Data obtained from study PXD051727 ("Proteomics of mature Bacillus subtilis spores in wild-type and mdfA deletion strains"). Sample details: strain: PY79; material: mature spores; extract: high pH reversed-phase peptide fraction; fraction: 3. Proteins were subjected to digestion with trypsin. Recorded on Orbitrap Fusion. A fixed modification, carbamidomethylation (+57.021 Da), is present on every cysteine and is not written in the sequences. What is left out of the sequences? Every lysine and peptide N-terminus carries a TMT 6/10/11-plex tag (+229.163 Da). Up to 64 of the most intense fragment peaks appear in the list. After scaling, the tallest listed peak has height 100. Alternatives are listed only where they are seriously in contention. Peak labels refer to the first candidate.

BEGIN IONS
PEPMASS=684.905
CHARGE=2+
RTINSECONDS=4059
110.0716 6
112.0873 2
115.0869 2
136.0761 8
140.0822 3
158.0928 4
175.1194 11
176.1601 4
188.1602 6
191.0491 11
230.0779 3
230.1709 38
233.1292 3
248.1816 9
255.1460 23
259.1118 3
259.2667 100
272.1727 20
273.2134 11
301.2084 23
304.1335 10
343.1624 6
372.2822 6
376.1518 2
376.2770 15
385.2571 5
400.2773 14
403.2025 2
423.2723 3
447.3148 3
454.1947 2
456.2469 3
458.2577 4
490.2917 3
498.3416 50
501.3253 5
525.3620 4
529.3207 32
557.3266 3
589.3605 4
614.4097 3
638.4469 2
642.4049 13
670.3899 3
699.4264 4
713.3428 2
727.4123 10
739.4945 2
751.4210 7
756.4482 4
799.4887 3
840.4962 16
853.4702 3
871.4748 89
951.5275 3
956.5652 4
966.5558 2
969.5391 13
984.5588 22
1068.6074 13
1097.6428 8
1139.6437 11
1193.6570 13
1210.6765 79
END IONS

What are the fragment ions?
immonium R-NH3 112.0873 | y1-NH3 158.0928 | y1 175.1194 | int GGD 230.0779 | cleaved tag 230.1709 | y2-NH3 255.1460 | y2 272.1727 | a1 273.2134 | b1 301.2084 | int IGGD 343.1624 | a2 372.2822 | y3 385.2571 | b2 400.2773 | y4 498.3416 | a3 501.3253 | b3 529.3207 | a4 614.4097 | b4 642.4049 | y6 670.3899 | b5 699.4264 | y7 727.4123 | b6 756.4482 | y8 840.4962 | b7-H2O 853.4702 | b7 871.4748 | y9-H2O 951.5275 | a8 956.5652 | b8-H2O 966.5558 | y9 969.5391 | b8 984.5588 | y10 1068.6074 | b9 1097.6428

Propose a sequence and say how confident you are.
AVEIGGDIIPR (0.99)

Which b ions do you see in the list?
b1, b2, b3, b4, b5, b6, b7, b8 and b9.

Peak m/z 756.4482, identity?
The peak at m/z 756.4482 is b6: the first 6 residues (AVEIGG), charge 1+.

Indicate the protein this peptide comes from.
3-phosphoshikimate 1-carboxyvinyltransferase (aroA, P20691), residues 299 to 309.

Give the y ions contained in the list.
y1, y2, y3, y4, y6, y7, y8, y9 and y10.